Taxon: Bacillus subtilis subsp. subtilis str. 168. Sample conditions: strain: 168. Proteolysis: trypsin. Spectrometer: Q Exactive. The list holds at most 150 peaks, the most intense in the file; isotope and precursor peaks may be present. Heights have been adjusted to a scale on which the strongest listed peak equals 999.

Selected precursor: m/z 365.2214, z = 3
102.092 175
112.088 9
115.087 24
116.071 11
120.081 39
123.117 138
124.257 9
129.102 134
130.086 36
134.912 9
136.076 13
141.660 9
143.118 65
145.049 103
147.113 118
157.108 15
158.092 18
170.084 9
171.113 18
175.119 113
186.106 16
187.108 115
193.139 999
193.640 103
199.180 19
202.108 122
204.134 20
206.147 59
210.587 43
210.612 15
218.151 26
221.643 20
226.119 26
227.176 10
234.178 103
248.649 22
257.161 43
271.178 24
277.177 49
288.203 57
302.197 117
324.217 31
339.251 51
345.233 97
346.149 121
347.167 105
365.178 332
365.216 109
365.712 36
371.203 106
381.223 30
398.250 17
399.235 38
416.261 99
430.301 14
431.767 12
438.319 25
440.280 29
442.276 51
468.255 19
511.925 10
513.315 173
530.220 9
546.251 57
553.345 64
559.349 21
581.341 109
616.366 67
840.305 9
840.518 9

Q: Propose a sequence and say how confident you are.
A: DVRPLPQLR
P(correct): 99%
Also possible: none

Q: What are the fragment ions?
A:
- y1, 175.119
- y2, 288.203
- y3, 416.261
- y4, 513.315
- y4²⁺, 257.161
- y7²⁺, 440.280
- b3, 371.203
- b3²⁺, 186.106
- b4, 468.255
- b5, 581.341
- y1-H2O, 157.108
- y1-NH3, 158.092
- y2-NH3, 271.178
- y3-H2O, 398.250
- y3-NH3, 399.235
- y4-NH3²⁺, 248.649
- y7-NH3²⁺, 431.767
- b4-NH3²⁺, 226.119
- a2, 187.108
- a5, 553.345
- imm R-NH3, 112.088

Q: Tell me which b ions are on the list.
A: b3, b4 and b5.

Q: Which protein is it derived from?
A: Thymidylate synthase 2 (thyA2, P11044), residues 223 to 231.

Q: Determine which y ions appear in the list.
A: y1, y2, y3, y4 and y7.

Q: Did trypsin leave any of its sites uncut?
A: None.